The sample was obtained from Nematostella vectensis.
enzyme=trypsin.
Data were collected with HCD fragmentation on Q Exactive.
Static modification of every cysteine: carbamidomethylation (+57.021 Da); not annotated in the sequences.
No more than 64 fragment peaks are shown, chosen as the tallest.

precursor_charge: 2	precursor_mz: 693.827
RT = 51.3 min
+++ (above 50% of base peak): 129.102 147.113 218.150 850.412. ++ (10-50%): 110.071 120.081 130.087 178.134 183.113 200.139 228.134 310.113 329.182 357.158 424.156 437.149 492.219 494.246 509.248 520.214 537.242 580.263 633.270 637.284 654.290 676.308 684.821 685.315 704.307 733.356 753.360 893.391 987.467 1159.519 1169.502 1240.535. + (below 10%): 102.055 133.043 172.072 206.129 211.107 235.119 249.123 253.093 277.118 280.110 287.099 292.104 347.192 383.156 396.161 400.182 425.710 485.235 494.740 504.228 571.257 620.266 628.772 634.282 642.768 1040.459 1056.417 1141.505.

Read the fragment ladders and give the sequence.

Neutral precursor mass: 1385.639 Da, from m/z 693.827 at charge 2+.

y series from the C-terminal end, starting value H2O + H+ (19.018):
y1 147.113: +128.095 = K
y2 218.150: +71.037 = A
y3 347.192: +129.042 = E
y5 654.290: +307.098 = a gap (could be C(+57.02) + F, in either order)
y6 753.360: +99.070 = V
y7 850.412: +97.052 = P
y8 987.467: +137.055 = H
y10 1159.519: +172.052 = a gap (could be D + G, in either order)
Remaining mass between the last y ion and MH+: 227.13 = a gap (could be A + R, or L/I + N, or Q + V, in either order)

The b series goes from the N-terminus, and its starting value is a proton (1.007):
b2 228.134: +227.127 = a gap (could be A + R, or L/I + N, or Q + V, in either order)
b4 400.182: +172.048 = a gap (could be D + G, in either order)
b5 537.242: +137.060 = H
b7 733.356: +196.114 = a gap (could be P + V, in either order)
b8 893.391: +160.035 = C(+57.02)
b9 1040.459: +147.068 = F
b10 1169.502: +129.043 = E
b11 1240.535: +71.033 = A
Between the last b ion and the whole peptide (MH+ - H2O): 128.10 = K

These steps get as far as (227.127 Da)(172.048 Da)HPVCFEAK, leaving the gaps open.

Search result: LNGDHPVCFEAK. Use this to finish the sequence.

Gap 227.127 -> LN (227.127)
Gap 172.048 -> GD (172.048)
Peptide mass: 1385.640 Da (calculated).

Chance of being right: 0.99
Ions assigned:
- 147.113: y1
- 218.150: y2
- 347.192: y3
- 654.290: y5
- 753.360: y6
- 850.412: y7
- 425.710: y7 2+
- 987.467: y8
- 1159.519: y10
- 580.263: y10 2+
- 637.284: y11 2+
- 228.134: b2
- 400.182: b4
- 537.242: b5
- 733.356: b7
- 893.391: b8
- 1040.459: b9
- 1169.502: b10
- 1240.535: b11
- 129.102: y1-H2O
- 130.087: y1-NH3
- 329.182: y3-H2O
- 485.235: y8-H2O 2+
- 1141.505: y10-H2O
- 571.257: y10-H2O 2+
- 628.772: y11-NH3 2+
- 211.107: b2-NH3
- 383.156: b4-NH3
- 520.214: b5-NH3
- 200.139: a2
- 509.248: a5
- 684.821: precursor-H2O 2+
- 685.315: precursor-NH3 2+
- 172.072: internal-NG
- 235.119: internal-HP
- 249.123: internal-FE-CO
- 253.093: internal-DH
- 277.118: internal-FE
- 287.099: internal-NGD
- 310.113: internal-GDH
- 357.158: internal-PVC
- 424.156: internal-NGDH
- 437.149: internal-CFE
- 504.228: internal-PVCF
- 633.270: internal-PVCFE
- 704.307: internal-PVCFEA
- 102.055: imm E
- 110.071: imm H
- 120.081: imm F
- 133.043: imm C(cam)